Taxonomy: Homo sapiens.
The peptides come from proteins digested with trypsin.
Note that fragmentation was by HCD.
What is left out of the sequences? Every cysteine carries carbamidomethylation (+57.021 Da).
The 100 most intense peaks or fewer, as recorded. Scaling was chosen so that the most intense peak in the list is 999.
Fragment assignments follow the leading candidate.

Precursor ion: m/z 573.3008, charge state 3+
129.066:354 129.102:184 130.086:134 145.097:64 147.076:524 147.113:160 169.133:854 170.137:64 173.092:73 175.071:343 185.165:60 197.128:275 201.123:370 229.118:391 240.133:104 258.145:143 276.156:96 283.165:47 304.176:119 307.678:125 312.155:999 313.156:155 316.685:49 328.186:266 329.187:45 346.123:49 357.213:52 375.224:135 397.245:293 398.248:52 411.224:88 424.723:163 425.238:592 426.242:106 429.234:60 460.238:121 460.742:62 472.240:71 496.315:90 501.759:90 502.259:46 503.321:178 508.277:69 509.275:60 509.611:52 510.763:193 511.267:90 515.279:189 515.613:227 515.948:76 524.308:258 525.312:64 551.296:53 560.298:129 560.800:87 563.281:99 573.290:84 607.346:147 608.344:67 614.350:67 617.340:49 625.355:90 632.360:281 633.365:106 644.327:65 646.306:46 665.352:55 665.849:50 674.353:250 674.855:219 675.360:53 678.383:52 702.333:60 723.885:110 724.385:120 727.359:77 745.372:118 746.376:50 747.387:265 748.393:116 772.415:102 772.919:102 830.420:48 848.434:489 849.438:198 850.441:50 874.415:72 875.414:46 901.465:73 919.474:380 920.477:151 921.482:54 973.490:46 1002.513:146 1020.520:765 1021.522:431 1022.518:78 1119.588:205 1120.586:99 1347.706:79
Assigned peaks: 312.155 = internal PVD; 169.133 = internal PV-CO; 1020.520 = y9; 425.238 = internal PVDL; 147.076 = a2; 848.434 = y7; 1021.522 = y9 M+1; 229.118 = internal DL; 919.474 = y8; 201.123 = internal VT; 175.071 = b2; 632.360 = y5; 197.128 = internal PV; 328.186 = internal VDL; 747.387 = y6; 524.308 = internal PVDLV; 674.353 = y12++; 515.613 = y14+++ M+1; 674.855 = y12++ M+1; 1119.588 = y10; 849.438 = y7 M+1; 510.763 = y9++; 515.279 = y14+++; 129.102 = y1-H2O; 503.321 = y4; 424.723 = y7++; 147.113 = y1; 313.156 = internal PVD M+1; 920.477 = y8 M+1; 1002.513 = y9-H2O; 258.145 = y2-H2O; 375.224 = y3; 130.086 = y1-NH3; 560.298 = y10++; 307.678 = y5-H2O++; 460.238 = y8++; 724.385 = y13++ M+1; 748.393 = y6 M+1; 723.885 = y13++; 633.365 = y5 M+1; 426.242 = internal PVDL M+1; 772.919 = y14++ M+1; 772.415 = y14++; 1120.586 = y10 M+1; 276.156 = y2; 501.759 = y9-H2O++; 511.267 = y9++ M+1; 625.355 = internal PVDLVT; 560.800 = y10++ M+1; 1347.706 = y12; 1022.518 = y9 M+2; 515.948 = y14+++ M+2; 173.092 = internal TA; 901.465 = y8-H2O; 472.240 = internal DQ[Deamidated]KV; 614.350 = y5-H2O; 525.312 = internal PVDLV M+1; 170.137 = internal PV-CO M+1; 145.097 = internal TA-CO; 460.742 = y8++ M+1; 429.234 = internal DLVT; 665.352 = y12-H2O++; 921.482 = y8 M+2; 551.296 = y10-H2O++; 675.360 = y12++ M+2; 357.213 = y3-H2O; 850.441 = y7 M+2; 665.849 = y12-H2O++ M+1; 316.685 = y5++; 346.123 = internal TDQ[Deamidated]; 830.420 = y7-H2O; 502.259 = y9-H2O++ M+1; 329.187 = internal VDL M+1
Candidate: SSPVDLVTATDQ[Deamidated]KVEK
Assignment confidence: firm, 99%
PTMs: deamidation on Q12
Theoretical neutral mass: 1716.8782 Da
From protein: Inositol monophosphatase 1 (IMPA1, P29218)
Residues: 37-52
Species: Homo sapiens
Precursor neutral mass: 1716.881 Da